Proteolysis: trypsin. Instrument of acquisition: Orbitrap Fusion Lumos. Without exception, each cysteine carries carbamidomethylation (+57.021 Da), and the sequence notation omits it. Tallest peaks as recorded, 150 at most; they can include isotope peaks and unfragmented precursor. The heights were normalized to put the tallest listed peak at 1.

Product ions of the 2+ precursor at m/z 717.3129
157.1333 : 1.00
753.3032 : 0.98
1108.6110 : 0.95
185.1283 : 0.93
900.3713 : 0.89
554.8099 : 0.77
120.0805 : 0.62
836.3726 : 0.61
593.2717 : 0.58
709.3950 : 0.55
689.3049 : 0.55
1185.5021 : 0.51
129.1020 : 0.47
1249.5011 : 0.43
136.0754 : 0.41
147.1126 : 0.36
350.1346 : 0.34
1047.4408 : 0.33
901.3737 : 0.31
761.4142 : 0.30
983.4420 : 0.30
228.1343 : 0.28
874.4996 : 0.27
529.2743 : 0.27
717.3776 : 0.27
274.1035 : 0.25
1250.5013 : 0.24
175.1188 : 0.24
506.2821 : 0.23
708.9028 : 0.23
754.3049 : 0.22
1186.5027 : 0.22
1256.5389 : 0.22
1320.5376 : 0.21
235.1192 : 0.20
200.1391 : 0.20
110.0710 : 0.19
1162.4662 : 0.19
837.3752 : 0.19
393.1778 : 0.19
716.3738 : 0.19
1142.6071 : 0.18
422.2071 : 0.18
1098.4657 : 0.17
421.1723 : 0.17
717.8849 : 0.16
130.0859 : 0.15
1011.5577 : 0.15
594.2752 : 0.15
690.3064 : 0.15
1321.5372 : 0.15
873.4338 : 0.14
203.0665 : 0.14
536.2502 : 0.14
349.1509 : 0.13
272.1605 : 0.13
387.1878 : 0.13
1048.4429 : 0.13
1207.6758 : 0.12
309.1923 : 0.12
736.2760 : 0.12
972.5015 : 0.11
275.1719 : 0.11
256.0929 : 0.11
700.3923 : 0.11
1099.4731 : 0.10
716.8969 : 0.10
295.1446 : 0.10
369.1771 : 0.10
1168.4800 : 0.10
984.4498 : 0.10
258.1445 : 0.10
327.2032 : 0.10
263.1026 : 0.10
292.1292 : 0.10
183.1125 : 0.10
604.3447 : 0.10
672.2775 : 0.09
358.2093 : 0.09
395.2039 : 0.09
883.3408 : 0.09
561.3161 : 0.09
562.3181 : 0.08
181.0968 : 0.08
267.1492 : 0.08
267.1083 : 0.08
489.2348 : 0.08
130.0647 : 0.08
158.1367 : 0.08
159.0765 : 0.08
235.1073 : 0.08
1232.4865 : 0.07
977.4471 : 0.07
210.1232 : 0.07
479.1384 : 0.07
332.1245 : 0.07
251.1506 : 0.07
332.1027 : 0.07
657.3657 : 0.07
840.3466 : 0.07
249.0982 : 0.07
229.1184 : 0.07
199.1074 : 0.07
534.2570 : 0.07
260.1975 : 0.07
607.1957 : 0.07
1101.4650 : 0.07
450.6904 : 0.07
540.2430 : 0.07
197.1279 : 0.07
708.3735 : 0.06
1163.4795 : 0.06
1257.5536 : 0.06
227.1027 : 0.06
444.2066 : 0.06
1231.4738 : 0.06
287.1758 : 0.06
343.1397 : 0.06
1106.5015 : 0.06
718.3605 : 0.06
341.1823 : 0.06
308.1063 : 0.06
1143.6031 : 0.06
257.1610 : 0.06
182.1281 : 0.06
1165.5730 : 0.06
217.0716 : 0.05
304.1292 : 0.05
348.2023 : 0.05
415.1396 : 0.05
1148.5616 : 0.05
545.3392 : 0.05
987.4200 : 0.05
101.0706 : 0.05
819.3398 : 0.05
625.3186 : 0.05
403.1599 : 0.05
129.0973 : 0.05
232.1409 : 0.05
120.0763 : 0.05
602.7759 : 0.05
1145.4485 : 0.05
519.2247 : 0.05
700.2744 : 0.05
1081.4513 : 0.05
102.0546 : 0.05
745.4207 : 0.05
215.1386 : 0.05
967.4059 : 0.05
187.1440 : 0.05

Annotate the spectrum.
147.11	y1
275.17	y2
422.21	y3
536.25	y4
593.27	y5
753.30	y6
900.37	y7
450.69	y7++
1047.44	y8
1162.47	y9
1249.50	y10
1320.54	y11
185.13	b2
272.16	b3
387.19	b4
534.26	b5
129.10	y1-H2O
130.09	y1-NH3
257.16	y2-H2O
258.14	y2-NH3
358.21	y3-CH4SO
519.22	y4-NH3
529.27	y5-CH4SO
689.30	y6-CH4SO
736.28	y6-NH3
836.37	y7-CH4SO
883.34	y7-NH3
983.44	y8-CH4SO
1098.47	y9-CH4SO
1145.45	y9-NH3
369.18	b4-H2O
157.13	a2
256.09	internal ASD-H2O
274.10	internal ASD
332.10	internal CGN
332.12	internal SDF-H2O
350.13	internal SDF
421.17	internal ASDF
479.14	internal CGNM[Oxidation]
101.07	imm. Q
120.08	imm. F
158.14	a2 M+1
594.28	y5 M+1
690.31	y6-CH4SO M+1
754.30	y6 M+1
837.38	y7-CH4SO M+1
901.37	y7 M+1
984.45	y8-CH4SO M+1
1048.44	y8 M+1
1099.47	y9-CH4SO M+1
1163.48	y9 M+1
1250.50	y10 M+1
1321.54	y11 M+1

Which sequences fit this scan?
1. IASDFFCGNM[Oxidation]QK (prob. 99%)
Likely also present: LDPEDANDPAFAR [z=2] - y1 175.12, b2 229.12, y5 561.32, b9 967.41, b11 1185.50, b12 1256.54